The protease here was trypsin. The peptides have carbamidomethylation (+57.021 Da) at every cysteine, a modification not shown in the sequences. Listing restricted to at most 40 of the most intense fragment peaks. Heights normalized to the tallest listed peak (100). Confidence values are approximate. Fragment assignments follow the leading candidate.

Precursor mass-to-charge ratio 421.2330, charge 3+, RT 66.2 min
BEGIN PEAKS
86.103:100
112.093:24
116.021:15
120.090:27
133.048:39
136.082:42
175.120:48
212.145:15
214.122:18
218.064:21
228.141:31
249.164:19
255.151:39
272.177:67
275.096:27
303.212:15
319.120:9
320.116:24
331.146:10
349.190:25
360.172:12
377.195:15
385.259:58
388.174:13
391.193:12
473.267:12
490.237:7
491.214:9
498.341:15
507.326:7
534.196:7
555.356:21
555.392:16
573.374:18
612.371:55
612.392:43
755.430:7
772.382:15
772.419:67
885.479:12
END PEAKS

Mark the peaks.
175.120 = y1, 214.122 = b3, 228.141 = internal GGI, 255.151 = y2-NH3, 272.177 = y2, 331.146 = internal LCG, 349.190 = a4, 377.195 = b4, 385.259 = y3, 388.174 = internal LCGG, 498.341 = y4, 555.356 = y5, 612.392 = y6, 772.419 = y7, 885.479 = y8

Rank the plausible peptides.
GGVYLCGGIIPR
Estimated probability: 99%

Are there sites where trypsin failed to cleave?
No.

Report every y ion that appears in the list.
y1, y2, y3, y4, y5, y6, y7 and y8.

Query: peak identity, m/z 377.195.
The annotation at m/z 377.195 is b4, which stands for the first 4 residues (GGVY), charge 1+.